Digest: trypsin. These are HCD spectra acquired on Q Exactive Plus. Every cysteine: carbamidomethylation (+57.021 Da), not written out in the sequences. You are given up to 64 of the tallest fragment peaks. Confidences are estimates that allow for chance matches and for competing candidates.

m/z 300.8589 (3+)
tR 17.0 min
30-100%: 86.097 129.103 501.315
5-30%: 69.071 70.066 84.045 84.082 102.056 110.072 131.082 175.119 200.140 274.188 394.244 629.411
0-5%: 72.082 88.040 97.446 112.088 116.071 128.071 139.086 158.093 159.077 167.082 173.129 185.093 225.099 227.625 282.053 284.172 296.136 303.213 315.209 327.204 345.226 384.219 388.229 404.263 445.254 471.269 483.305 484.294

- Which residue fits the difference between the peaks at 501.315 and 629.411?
  The gap amounts to 128.096; the matching residue is lysine (K) at residue mass 128.095.

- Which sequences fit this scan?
  ISAKPTKR, probability 99%

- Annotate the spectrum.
  - 70.066: P immonium
- 84.082: K-NH3 immonium
- 86.097: L/I immonium
- 112.088: R-NH3 immonium
- 131.082: internal SA-CO
- 158.093: y1-NH3
- 159.077: internal SA
- 173.129: a2
- 175.119: y1
- 200.140: internal AK
- 303.213: y2
- 315.209: y5++
- 327.204: internal KPT
- 394.244: y7++
- 404.263: y3
- 483.305: y4-H2O
- 501.315: y4
- 629.411: y5